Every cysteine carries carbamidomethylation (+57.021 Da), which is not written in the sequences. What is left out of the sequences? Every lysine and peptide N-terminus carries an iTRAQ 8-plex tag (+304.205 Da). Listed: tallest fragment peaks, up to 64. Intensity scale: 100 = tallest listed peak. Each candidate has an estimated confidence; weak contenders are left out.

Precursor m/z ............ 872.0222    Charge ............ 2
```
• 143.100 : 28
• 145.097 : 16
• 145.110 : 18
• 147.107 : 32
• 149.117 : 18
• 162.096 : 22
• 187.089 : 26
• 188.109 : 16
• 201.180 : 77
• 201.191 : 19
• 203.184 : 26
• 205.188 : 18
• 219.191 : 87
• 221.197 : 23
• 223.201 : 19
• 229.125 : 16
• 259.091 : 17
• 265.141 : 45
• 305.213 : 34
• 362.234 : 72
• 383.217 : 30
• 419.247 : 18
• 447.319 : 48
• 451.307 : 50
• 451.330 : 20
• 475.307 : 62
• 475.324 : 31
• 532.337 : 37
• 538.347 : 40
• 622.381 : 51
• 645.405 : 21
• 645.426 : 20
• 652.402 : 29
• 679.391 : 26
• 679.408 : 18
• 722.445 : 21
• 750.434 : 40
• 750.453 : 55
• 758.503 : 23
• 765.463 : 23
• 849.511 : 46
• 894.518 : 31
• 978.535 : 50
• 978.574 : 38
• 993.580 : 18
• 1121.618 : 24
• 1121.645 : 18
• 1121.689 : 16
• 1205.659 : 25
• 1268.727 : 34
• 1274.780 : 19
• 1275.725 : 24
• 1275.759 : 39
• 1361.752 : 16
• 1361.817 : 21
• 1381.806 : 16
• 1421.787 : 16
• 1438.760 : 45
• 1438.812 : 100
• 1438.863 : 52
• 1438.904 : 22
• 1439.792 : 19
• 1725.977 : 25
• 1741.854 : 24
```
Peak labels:
538.347  y2 +SK
652.402  y3 +N
765.463  y4 +L
894.518  y5 +E
993.580  y6 +V
1121.645  y8 +GA
1268.727  y9 +F
1381.806  y10 +L
362.234  b1 +G
475.324  b2 +L
622.381  b3 +F
679.408  b4 +G
750.453  b5 +A
849.511  b6 +V
978.574  b7 +E
447.319  a2
305.213  intact tag
Top hit: GLFGAVELNSK (prob. 0.99)
Mods: only the fixed ones
Elemental formula: C65[13C]14H131N19[15N]2O22
Monoisotopic mass: 1742.0188 Da
Intensity explained: 30%
Bond coverage: 9 of 10
Neutral mass: 1742.030 Da
Residues whose order the peaks leave open: S10-K11

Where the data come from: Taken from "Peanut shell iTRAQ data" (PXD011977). The analysed material came from Arachis hypogaea. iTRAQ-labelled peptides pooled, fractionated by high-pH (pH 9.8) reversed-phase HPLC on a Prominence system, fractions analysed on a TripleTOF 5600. Digested with trypsin. Tandem mass spectra were obtained on TripleTOF 5600.